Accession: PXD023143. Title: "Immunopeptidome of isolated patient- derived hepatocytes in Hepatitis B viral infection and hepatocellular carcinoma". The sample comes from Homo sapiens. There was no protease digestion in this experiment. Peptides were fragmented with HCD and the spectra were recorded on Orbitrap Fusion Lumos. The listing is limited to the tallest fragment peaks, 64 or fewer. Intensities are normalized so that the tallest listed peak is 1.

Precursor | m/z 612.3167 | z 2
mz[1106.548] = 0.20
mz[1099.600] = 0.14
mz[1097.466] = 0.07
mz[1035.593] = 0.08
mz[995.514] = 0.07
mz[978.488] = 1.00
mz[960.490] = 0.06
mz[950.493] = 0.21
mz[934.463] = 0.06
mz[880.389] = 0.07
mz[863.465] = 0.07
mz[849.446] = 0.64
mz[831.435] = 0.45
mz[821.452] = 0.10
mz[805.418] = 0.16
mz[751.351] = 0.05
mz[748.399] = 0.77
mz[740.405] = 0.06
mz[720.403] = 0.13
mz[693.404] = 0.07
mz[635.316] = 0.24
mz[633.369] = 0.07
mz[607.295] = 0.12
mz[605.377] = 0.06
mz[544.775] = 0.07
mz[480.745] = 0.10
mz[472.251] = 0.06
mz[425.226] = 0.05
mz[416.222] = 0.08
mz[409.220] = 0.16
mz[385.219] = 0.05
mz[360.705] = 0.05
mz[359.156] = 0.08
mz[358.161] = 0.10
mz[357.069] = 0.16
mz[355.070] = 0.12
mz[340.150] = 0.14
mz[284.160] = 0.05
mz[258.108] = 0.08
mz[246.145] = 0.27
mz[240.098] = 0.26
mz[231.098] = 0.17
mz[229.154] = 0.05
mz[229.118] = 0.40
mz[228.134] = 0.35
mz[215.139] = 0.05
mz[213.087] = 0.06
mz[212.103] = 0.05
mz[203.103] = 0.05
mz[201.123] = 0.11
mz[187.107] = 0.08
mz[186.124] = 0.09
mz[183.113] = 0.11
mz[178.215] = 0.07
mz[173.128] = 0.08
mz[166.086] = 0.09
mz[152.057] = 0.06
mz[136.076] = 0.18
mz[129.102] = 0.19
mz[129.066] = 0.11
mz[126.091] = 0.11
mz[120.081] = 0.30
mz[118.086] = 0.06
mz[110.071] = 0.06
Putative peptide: DIRSYLTEQV
Estimated probability: 0.99
Modifications: none; Calculated monoisotopic mass: 1222.6194 Da; Precursor error: -0.4 ppm; Bond coverage: 8 of 9; Protein: Phosphoenolpyruvate carboxykinase [GTP], mitochondrial (PCK2, Q16822); Species: Homo sapiens; Order taken from the database: D1-I2
Fragment ions: 118.086 = y1, 246.145 = y2, 995.514 = y8, 229.118 = b2, 385.219 = b3, 472.251 = b4, 635.316 = b5, 748.399 = b6, 849.446 = b7, 425.226 = b7++, 978.488 = b8, 1106.548 = b9, 228.134 = y2-H2O, 358.161 = y3-NH3, 831.435 = b7-H2O, 416.222 = b7-H2O++, 480.745 = b8-H2O++, 544.775 = b9-H2O++, 201.123 = a2, 720.403 = a6, 821.452 = a7, 950.493 = a8, 203.103 = TE-CO internal, 213.087 = TE-H2O internal, 215.139 = LT internal, 231.098 = TE internal, 240.098 = EQ-H2O internal, 258.108 = EQ internal, 359.156 = TEQ internal, 136.076 = imm. Y